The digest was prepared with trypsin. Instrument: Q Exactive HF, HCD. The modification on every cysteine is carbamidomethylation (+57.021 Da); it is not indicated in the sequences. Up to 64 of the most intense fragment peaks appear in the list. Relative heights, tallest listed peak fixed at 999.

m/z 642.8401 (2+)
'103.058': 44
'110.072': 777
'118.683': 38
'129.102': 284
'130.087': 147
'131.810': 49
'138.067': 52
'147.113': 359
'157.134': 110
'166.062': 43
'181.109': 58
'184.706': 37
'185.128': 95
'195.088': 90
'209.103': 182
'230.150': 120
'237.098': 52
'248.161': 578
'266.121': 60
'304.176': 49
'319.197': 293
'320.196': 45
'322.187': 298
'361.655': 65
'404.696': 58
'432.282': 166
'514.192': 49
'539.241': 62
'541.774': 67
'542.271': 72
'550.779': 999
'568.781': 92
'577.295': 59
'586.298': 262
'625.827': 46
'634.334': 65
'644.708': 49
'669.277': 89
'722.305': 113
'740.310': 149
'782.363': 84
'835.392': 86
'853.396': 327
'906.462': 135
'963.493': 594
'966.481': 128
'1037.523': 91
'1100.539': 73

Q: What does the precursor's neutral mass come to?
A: By the relation M = (m/z − 1.00728) × 2, M is 1283.666 Da.

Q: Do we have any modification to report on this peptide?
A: None.

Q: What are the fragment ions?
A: 550.78 is y10 2+ | 110.07 is immonium H | 963.49 is y9 | 248.16 is y2 | 147.11 is y1 | 853.40 is b8 | 322.19 is b3 | 319.20 is y3 | 129.10 is y1-H2O | 586.30 is y11 2+ | 209.10 is int. AH | 432.28 is y4 | 740.31 is b7 | 130.09 is y1-NH3 | 966.48 is b9 | 230.15 is y2-H2O | 722.31 is b7-H2O | 157.13 is a2 | 185.13 is b2 | 1037.52 is b10 | 195.09 is int. HG | 835.39 is b8-H2O | 542.27 is y10-NH3 2+ | 541.77 is y10-H2O 2+ | 361.66 is b7-H2O 2+ | 539.24 is b5 | 577.30 is y11-H2O 2+ | 181.11 is int. AH-CO | 304.18 is b3-H2O

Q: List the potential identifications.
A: IAHGCNSILATK - near certain, 99%

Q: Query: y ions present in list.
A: y1, y2, y3, y4, y9, y10 and y11.

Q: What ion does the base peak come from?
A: The ion at m/z 550.779 is y10 2+, corresponding to the last 10 residues (HGCNSILATK), charge 2+.

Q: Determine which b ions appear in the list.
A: b2, b3, b5, b7, b8, b9 and b10.